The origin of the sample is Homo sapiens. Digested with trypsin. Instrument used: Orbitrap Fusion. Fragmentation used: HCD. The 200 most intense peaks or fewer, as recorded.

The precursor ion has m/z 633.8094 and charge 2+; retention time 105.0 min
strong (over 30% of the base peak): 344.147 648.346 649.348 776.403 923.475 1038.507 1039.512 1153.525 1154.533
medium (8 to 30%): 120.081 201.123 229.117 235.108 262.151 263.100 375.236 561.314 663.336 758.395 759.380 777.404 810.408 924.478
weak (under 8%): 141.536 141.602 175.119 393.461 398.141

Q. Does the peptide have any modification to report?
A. No, nothing to report.

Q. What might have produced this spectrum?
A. LDDFQSWLSR, confident, 99%

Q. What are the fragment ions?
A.
175.119  y1
262.151  y2
375.236  y3
561.314  y4
648.346  y5
776.403  y6
923.475  y7
1038.507  y8
1153.525  y9
229.117  b2
344.147  b3
758.395  y6-H2O
759.380  y6-NH3
201.123  a2
120.081  immonium F
649.348  y5 isotope
777.404  y6 isotope
924.478  y7 isotope
1039.512  y8 isotope
1154.533  y9 isotope

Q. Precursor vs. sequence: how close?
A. Error in ppm: +0.2 (calculated m/z 633.8093).

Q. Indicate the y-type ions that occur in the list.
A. y1, y2, y3, y4, y5, y6, y7, y8 and y9.

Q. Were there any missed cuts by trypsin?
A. Zero missed sites.